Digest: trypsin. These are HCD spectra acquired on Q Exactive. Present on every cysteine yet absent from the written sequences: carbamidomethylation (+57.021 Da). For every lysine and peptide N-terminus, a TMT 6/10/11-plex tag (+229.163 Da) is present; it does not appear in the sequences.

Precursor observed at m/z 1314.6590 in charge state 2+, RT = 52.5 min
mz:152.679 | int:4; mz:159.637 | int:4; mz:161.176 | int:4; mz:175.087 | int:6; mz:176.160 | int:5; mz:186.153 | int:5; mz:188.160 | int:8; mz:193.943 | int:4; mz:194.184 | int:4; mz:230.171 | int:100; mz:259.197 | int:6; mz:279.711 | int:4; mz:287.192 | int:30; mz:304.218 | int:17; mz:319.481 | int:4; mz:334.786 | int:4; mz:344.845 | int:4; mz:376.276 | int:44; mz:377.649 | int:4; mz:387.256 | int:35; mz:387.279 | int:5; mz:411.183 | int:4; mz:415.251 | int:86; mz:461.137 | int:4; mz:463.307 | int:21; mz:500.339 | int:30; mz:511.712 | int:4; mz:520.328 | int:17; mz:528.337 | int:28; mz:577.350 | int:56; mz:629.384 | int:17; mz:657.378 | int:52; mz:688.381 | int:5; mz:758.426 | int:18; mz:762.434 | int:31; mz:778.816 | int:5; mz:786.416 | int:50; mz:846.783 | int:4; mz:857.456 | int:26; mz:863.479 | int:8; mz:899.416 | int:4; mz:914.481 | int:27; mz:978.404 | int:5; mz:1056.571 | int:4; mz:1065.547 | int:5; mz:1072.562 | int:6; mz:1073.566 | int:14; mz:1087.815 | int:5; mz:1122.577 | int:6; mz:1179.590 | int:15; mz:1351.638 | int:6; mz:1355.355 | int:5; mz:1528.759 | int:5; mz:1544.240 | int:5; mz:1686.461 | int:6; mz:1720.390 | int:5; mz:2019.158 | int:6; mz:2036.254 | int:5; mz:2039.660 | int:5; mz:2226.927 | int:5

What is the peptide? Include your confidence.
1) GQIEEAGWSYVGGW[Oxidation]TGQGGSK 0.90

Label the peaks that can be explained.
y(1) 376.276
y(2) 463.307
y(3) 520.328
y(4) 577.350
y(6) 762.434
y(7) 863.479
y(8) 1065.547
y(9) 1122.577
y(10) 1179.590
y(13) 1528.759
b(1) 287.192
b(2) 415.251
b(3) 528.337
b(4) 657.378
b(5) 786.416
b(6) 857.456
b(7) 914.481
y(5)-NH3 688.381
a(1) 259.197
a(2) 387.256
a(3) 500.339
a(4) 629.384
a(5) 758.426
cleaved tag 230.171

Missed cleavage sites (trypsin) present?
None were missed.

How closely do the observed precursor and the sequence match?
The m/z should be 1314.6584 in theory, so the error is +0.5 ppm.